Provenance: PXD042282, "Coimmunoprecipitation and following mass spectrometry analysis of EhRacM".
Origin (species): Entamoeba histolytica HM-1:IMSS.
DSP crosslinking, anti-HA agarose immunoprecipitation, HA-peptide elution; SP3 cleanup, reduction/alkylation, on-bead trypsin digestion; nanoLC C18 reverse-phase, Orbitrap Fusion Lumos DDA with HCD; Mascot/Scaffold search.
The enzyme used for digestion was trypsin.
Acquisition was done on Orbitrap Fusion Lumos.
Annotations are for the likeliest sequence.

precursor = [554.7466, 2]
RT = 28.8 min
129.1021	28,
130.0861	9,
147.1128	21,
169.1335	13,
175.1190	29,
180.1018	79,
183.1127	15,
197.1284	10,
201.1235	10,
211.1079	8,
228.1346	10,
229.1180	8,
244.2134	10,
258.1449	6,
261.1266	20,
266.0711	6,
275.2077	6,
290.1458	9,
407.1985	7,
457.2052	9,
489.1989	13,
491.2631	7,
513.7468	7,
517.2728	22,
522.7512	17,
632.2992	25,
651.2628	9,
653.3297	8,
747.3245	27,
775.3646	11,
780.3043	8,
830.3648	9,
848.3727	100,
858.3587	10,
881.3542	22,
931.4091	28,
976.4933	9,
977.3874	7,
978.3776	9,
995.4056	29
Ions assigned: 147.1128 = y1 +K; 407.1985 = y3 +ME; 651.2628 = y5 +ED; 780.3043 = y6 +E; 881.3542 = y7 +T; 995.4056 = y8 +N; 228.1346 = b2 +LN; 129.1021 = y1-H2O; 130.0861 = y1-NH3; 258.1449 = y2-H2O; 977.3874 = y8-H2O; 978.3776 = y8-NH3; 489.1989 = y8-H2O^2+; 211.1079 = b2-NH3
Likeliest peptide: LNTEEDMEK
Chance of being right: 99%
Close rivals: none in contention
Modifications: none | Formula: C44H73N11O20S | Monoisotopic mass: 1107.4754 Da | Precursor error: +2.9 ppm | Intensity explained: 27% | Observed mass: 1107.479 Da | Order not shown by the fragments: E5-D6, M7-E8
Probable co-eluting peptide: IM(+15.99)TDDNIDR (2+, m/z 554.75): 175.1190 = y1; 261.1266 = b2; 290.1458 = y2; 517.2728 = y4; 632.2992 = y5; 747.3245 = y6; 848.3727 = y7